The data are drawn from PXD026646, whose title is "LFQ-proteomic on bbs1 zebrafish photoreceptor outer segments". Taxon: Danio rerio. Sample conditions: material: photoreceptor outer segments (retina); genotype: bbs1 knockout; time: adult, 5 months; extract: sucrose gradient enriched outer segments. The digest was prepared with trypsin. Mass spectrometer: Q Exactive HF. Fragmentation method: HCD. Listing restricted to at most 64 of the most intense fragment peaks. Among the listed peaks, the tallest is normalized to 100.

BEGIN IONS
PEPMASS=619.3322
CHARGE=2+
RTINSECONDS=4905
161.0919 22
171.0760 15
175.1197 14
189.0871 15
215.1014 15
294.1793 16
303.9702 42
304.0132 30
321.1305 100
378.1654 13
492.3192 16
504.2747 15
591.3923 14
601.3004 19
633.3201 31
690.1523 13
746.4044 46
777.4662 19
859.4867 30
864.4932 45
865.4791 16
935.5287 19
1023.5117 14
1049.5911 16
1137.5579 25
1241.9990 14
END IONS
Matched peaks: y2 = 294.1793; y4 = 492.3192; y5 = 591.3923; y6 = 777.4662; y7 = 864.4932; y8 = 935.5287; y9 = 1049.5911; b2 = 189.0871; b2-H2O = 171.0760; a2 = 161.0919
Leading candidate: STNASWVVVFK (prob. 99%)
Formula: C58H88N14O16; Theoretical neutral mass: 1236.6503 Da; Error: -0.3 ppm; Bond coverage: 7 of 10; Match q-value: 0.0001; Order not fixed by the main ion series: S1-T2, F10-K11